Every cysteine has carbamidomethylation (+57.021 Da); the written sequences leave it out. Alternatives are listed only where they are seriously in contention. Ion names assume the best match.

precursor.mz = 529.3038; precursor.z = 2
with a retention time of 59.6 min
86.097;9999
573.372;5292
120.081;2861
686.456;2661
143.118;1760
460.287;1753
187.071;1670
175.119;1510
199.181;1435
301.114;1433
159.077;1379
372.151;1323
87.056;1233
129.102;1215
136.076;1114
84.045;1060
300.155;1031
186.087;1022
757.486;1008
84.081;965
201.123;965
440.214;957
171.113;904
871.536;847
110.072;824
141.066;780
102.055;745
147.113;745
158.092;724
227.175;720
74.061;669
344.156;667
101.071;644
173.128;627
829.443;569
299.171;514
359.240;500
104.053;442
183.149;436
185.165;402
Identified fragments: 74.06 immonium T | 84.05 immonium E-H2O | 86.10 immonium L/I | 87.06 immonium N | 102.06 immonium E | 158.09 y1-NH3+ | 159.08 a2+ | 175.12 y1+ | 186.09 internal-NA | 187.07 b2+ | 199.18 internal-IL-CO | 227.18 internal-IL | 299.17 internal-NAI | 301.11 b3+ | 344.16 a4+ | 359.24 y3+ | 372.15 b4+ | 460.29 y4+ | 573.37 y5+ | 686.46 y6+ | 757.49 y7+ | 871.54 y8+
Putative peptide: GENAILTAIR, 0.99
Mods: none
Calculated mass: 1056.5928 Da
Precursor error: +0.3 ppm
Matched intensity: 69%
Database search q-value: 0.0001

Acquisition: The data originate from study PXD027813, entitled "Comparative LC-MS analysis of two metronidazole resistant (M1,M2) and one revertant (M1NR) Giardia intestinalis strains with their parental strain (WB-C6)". The sample was sourced from Giardia lamblia ATCC 50803. Recorded for this sample: material: trophozoite cells; medium: TYI-S-33; strain: WB-C6; genotype: parental, metronidazole sensitive. The digestion used trypsin. The peptide ions were fragmented by HCD; the mass spectrometer was Q Exactive Plus.